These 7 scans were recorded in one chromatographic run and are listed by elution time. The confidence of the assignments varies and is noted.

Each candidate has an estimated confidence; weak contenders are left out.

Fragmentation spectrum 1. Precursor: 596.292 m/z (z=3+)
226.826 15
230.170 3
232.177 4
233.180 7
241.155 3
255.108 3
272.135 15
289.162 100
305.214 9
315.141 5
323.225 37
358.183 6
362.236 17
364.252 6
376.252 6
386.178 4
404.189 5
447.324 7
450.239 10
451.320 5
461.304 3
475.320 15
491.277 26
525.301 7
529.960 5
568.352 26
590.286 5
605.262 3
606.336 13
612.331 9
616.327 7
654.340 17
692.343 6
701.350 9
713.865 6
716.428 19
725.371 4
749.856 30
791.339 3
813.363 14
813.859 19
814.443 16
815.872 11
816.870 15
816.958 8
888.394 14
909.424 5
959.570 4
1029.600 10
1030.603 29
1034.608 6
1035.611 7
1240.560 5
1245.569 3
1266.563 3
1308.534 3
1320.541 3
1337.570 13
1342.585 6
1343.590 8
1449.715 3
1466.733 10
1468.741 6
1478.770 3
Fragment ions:
289.16  y2 +NR
404.19  y3 +N[Deamidated]
605.26  y5 +SN
791.34  y6 +W
888.39  y7 +P
362.24  b1 +[TMTpro]-G
525.30  b2 +Y
612.33  b3 +S
450.24  b5++ +MR
692.34  b9++
749.86  b10++ +N[Deamidated]
272.14  y2-NH3
386.18  y3-H2O
590.29  parent-H2O+++
305.21  cleaved tag
Possible peptides:
- [TMTpro]-GYSMRPWSNN[Deamidated]NR (confidence 99%)
Modifications: a TMTpro tag on the N-terminus and deamidation on N10; Protein's organism: Bdellovibrio bacteriovorus

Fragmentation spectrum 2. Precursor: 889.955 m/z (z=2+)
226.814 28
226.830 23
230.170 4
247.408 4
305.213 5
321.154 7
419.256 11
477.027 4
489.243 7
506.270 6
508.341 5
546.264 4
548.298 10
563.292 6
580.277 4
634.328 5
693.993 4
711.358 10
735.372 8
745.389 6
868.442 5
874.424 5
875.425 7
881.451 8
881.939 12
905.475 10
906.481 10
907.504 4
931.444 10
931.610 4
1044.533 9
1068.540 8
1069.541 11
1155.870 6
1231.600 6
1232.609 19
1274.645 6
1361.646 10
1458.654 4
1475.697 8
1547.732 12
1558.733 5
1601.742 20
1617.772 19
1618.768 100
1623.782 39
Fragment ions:
506.27  y4
563.29  y5 +G
634.33  y6 +A
735.37  y7 +T
905.48  y9 +GI
1068.54  y10 +Y
1231.60  y11 +Y
419.26  b1 +[TMTpro]-N
548.30  b2 +Q[Deamidated]
711.36  b3 +Y
874.42  b4 +Y
931.44  b5 +G
1044.53  b6 +I
321.15  y2-NH3
489.24  y4-NH3
546.26  y5-NH3
305.21  cleaved tag
906.48  y9 M+1
Possible peptides:
- [TMTpro]-NQ[Deamidated]YYGITAGPAYR (confidence 95%)
Modifications: a TMTpro tag on the N-terminus and deamidation on Q2

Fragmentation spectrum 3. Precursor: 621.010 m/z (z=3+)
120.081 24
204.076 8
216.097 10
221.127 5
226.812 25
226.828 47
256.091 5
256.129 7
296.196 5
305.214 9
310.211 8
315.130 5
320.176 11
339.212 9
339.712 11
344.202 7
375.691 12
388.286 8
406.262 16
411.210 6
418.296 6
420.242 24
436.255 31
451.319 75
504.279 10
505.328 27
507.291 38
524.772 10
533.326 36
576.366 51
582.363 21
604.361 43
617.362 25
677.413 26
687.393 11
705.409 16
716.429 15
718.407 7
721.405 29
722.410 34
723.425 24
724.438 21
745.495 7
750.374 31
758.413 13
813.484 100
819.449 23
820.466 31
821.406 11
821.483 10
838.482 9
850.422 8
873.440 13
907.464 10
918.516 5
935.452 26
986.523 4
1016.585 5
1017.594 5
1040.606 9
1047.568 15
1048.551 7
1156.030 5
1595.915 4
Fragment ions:
504.28  y4
617.36  y5 +I
716.43  y6 +V
813.48  y7 +P
1040.61  y9 +NI
436.26  b1 +[TMTpro]-M
507.29  b2 +A
750.37  b4 +NQ[Deamidated]
821.41  b5 +A
935.45  b6 +N
1048.55  b7 +I
907.46  a6
310.21  IPV internal
315.13  ANQ[Deamidated] internal
305.21  cleaved tag
Possible peptides:
- [TMTpro]-MANQ[Deamidated]ANIPVITLDR (confidence 50%)
- [TMTpro]-MAN[Deamidated]QANIPVITLDR (confidence 45%)

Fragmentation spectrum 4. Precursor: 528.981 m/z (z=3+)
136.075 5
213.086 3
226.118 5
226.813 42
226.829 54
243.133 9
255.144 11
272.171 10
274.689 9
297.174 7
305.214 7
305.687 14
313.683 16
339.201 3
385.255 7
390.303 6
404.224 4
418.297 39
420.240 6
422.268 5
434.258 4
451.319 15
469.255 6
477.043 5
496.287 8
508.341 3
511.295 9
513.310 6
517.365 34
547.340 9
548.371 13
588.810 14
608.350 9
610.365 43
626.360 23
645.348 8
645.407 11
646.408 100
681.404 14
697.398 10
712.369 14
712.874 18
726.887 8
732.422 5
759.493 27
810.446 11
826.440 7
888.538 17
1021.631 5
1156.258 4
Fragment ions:
272.17  y2 +PR
385.26  y3 +L
513.31  y4 +Q
626.36  y5 +P[Oxidation]
313.68  y5++
697.40  y6 +A
826.44  y7 +E
418.30  b1 +[TMTpro]-I
517.37  b2 +V
646.41  b3 +E
759.49  b4 +L
888.54  b5 +E
255.14  y2-NH3
496.29  y4-NH3
390.30  a1
243.13  EL internal
339.20  QLP internal
305.21  cleaved tag
Possible peptides:
- [TMTpro]-IVELEAP[Oxidation]QLPR (confidence 75%)

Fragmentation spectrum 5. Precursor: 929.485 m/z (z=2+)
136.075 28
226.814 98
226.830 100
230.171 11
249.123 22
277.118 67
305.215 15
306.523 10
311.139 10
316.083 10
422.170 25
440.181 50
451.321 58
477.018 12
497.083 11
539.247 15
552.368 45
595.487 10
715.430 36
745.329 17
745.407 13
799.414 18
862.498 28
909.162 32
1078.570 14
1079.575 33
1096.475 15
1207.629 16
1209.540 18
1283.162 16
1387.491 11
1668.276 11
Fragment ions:
451.32  y1 +K[TMTpro]
552.37  y2 +T
715.43  y3 +Y
862.50  y4 +F
1078.57  y6 +SE
277.12  b2 +EF
440.18  b3 +Y
539.25  b4 +V
422.17  b3-H2O
249.12  a2
311.14  FY internal
136.08  immonium Y
305.22  cleaved tag
Possible peptides:
- EFYVLQSEFYTK[TMTpro] (confidence 99%)
Modifications: a TMTpro tag on K12; Protein's organism: Bdellovibrio bacteriovorus

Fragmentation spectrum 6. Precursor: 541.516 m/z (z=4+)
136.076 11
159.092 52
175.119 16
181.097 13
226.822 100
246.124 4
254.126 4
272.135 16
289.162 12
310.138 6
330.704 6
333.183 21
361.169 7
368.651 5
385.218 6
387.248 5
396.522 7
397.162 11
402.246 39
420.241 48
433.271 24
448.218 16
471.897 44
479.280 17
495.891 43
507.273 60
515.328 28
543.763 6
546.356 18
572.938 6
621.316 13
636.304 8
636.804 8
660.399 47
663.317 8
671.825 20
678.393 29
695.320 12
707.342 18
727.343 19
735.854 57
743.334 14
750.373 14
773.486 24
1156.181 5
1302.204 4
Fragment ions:
175.12  y1 +R
289.16  y2 +N
402.25  y3 +I
515.33  y4 +L
678.39  y5 +Y
543.76  y9++
636.30  y11++ +GQ
671.83  y12++ +A
707.34  y13++ +A
735.85  y14++ +G
420.24  b1 +[TMTpro]-D
507.27  b2 +S
750.37  b4 +WG
272.14  y2-NH3
385.22  y3-NH3
663.32  y12-NH3++
727.34  y14-NH3++
479.28  a2
136.08  immonium Y
159.09  immonium W
636.80  y11++ M+1
Possible peptides:
- [TMTpro]-DSWGAAGQVGVDYLINR, carrying a calcium ion in place of two protons (+37.947 Da) at an undetermined site (confidence 90%)

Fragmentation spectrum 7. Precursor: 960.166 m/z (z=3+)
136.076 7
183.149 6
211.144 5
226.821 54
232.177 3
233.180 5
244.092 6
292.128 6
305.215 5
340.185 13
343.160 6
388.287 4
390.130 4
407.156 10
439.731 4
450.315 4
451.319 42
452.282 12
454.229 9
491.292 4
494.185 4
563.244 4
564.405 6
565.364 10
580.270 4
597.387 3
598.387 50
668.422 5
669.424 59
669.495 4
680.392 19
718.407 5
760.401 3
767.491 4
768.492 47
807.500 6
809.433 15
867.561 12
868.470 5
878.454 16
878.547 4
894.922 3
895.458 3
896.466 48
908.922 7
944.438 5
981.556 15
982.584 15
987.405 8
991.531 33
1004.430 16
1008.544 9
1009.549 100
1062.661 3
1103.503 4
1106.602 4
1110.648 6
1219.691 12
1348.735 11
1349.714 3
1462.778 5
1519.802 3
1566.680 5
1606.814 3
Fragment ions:
451.32  y1 +K[TMTpro]
564.41  y2 +L
807.50  y4 +GW
878.55  y5 +A
1062.66  y7 +AL
491.29  b1 +[TMTpro]-W
1566.68  b11
908.92  b13++ +IH
944.44  b14++ +A
305.22  cleaved tag
Possible peptides:
- [TMTpro]-WQDGN[Deamidated]SVTEEDIHALAGWLK[TMTpro] (confidence 45%)
- [TMTpro]-WQ[Deamidated]DGNSVTEEDIHALAGWLK[TMTpro] (confidence 25%)

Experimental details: Protein digestion was performed with trypsin. Instrument: Orbitrap Fusion Lumos.